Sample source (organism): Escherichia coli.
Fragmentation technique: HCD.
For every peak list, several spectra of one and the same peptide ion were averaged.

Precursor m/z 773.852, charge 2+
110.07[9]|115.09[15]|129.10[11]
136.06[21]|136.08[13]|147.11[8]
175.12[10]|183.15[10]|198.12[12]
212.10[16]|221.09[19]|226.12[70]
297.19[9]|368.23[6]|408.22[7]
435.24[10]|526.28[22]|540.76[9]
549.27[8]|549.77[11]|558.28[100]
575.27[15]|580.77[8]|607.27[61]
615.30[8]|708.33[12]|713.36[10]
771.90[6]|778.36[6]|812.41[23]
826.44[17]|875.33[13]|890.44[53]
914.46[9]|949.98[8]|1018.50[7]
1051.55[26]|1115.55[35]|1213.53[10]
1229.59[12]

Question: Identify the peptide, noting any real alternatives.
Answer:
1. YGIPQIS(+79.97)TGDM(+15.99)LR [0.98]

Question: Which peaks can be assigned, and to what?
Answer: 175.12 (y1), 435.24 (y3), 708.33 (y6), 875.33 (y7), 1213.53 (y10), 221.09 (b2), 890.44 (y8-H3PO4), 1018.50 (y9-H3PO4), 1115.55 (y10-H3PO4), 558.28 (y10-H3PO4 2+), 198.12 (PQ-CO internal), 226.12 (PQ internal), 136.08 (Y immonium)

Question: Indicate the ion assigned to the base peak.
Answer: Peak m/z 558.28 -> y10-H3PO4 2+: the last 10 residues (PQISTGDMLR), charge 2+ after loss of phosphoric acid.

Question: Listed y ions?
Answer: y1, y3, y6, y7 and y10.